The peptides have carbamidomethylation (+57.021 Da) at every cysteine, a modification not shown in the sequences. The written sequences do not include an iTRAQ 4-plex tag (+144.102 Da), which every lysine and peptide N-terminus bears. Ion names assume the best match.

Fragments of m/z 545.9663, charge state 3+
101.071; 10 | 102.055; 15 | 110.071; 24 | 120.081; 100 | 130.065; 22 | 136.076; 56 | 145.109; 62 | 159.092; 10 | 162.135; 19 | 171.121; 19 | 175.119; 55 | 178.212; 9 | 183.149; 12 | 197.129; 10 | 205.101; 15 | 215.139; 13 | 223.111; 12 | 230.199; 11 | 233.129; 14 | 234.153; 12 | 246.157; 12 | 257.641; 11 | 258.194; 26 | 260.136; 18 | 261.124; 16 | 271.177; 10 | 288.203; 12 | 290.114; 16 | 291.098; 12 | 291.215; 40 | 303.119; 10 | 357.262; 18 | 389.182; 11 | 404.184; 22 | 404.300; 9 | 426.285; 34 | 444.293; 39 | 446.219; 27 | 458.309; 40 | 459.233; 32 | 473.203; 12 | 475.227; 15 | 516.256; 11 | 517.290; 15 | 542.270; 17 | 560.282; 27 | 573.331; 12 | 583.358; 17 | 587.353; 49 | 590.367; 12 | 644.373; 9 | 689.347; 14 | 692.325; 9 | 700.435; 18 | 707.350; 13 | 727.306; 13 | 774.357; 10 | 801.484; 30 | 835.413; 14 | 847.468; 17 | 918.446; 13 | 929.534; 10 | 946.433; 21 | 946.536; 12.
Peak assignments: 101.071 -> imm Q, 102.055 -> imm E, 120.081 -> imm F, 145.109 -> whole tag, 175.119 -> y1, 271.177 -> y2-17, 288.203 -> y2, 458.309 -> y4, 459.233 -> b3, 542.270 -> b4-18, 560.282 -> b4, 587.353 -> y5, 700.435 -> y6, 707.350 -> b5, 801.484 -> y7, 835.413 -> b6, 918.446 -> b7-18, 929.534 -> y8
Rank 1: AQDTFQTIEGIIR, confident
Mods: only the fixed ones
Molecular formula: C69[13C]3H118N19[15N]O23
Monoisotopic mass: 1634.8750 Da
Precursor error: +1.3 ppm
Share of listed intensity explained: 40%
Backbone bonds with an ion: 9 of 12
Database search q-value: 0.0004
Protein's organism: Mus musculus
Order not fixed by the main ion series: A1-D3, G10-I11

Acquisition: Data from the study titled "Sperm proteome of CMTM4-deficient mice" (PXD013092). The sample was obtained from Mus musculus. Experimental condition: material: sperm; itraq mix: Cmtm4 knockout and wild type. Proteins were proteolysed with trypsin. The measurements were made on Q Exactive.